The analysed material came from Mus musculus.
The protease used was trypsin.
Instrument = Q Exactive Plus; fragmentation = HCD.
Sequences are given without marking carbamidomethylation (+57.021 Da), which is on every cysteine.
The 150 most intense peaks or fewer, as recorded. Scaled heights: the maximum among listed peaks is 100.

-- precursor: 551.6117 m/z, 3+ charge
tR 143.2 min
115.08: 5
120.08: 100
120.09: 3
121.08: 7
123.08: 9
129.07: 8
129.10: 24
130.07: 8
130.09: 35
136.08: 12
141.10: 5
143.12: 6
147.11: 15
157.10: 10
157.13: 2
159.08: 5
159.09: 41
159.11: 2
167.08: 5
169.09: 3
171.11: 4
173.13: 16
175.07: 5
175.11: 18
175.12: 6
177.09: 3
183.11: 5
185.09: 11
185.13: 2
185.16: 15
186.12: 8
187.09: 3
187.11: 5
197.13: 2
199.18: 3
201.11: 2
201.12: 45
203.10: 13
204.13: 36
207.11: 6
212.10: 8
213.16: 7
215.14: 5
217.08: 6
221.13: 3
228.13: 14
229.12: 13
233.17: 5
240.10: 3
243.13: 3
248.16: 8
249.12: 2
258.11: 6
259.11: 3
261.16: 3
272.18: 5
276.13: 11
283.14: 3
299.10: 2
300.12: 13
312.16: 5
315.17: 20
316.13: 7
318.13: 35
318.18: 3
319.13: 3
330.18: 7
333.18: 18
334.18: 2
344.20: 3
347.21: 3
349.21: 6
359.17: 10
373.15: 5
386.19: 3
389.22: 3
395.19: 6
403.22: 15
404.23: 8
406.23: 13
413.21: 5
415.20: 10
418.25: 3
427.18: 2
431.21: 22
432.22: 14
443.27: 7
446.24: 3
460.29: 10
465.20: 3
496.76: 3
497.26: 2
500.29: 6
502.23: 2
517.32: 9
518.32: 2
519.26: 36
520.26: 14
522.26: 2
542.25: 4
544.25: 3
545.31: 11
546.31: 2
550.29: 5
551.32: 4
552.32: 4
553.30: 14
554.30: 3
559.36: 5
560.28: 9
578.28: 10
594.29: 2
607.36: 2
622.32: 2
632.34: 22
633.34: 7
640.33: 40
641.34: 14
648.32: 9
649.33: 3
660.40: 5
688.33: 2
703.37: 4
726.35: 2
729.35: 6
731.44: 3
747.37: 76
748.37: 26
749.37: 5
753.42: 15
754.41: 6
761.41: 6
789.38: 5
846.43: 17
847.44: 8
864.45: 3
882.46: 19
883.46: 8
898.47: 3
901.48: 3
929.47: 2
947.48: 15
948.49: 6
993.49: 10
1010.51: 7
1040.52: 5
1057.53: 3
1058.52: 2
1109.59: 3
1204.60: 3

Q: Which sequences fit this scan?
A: TTDIFQTVDLWEGK, 99%

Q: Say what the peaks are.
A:
  120.08 immonium F
  121.08 immonium F 13C
  129.10 y1-H2O
  130.09 y1-NH3
  147.11 y1
  159.09 immonium W
  173.13 internal TV-CO
  175.11 a2
  183.11 internal TV-H2O
  185.09 b2-H2O
  186.12 y2-H2O
  187.11 y2-NH3
  201.12 internal TV
  203.10 b2
  204.13 y2
  217.08 internal TD
  229.12 internal DI
  233.17 internal IF-CO
  261.16 internal IF
  276.13 internal FQ
  300.12 b3-H2O
  315.17 y3-H2O
  316.13 internal WE
  318.13 b3
  319.13 b3 13C
  333.18 y3
  334.18 y3 13C
  373.15 internal WEG
  389.22 internal IFQ
  403.22 a4
  413.21 b4-H2O
  415.20 internal DLW
  431.21 b4
  432.22 b4 13C
  502.23 y4-NH3
  519.26 y4
  520.26 y4 13C
  550.29 a5
  578.28 b5
  632.34 y5
  633.34 y5 13C
  688.33 b6-H2O
  729.35 y6-H2O
  747.37 y6
  748.37 y6 13C
  749.37 y6 13C2
  789.38 b7-H2O
  846.43 y7
  847.44 y7 13C
  929.47 y8-H2O
  947.48 y8
  1057.53 y9-H2O
  1058.52 y9-NH3
  1204.60 y10-H2O

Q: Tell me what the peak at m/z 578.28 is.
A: m/z 578.28 is due to b5, that is, the first 5 residues (TTDIF), charge 1+.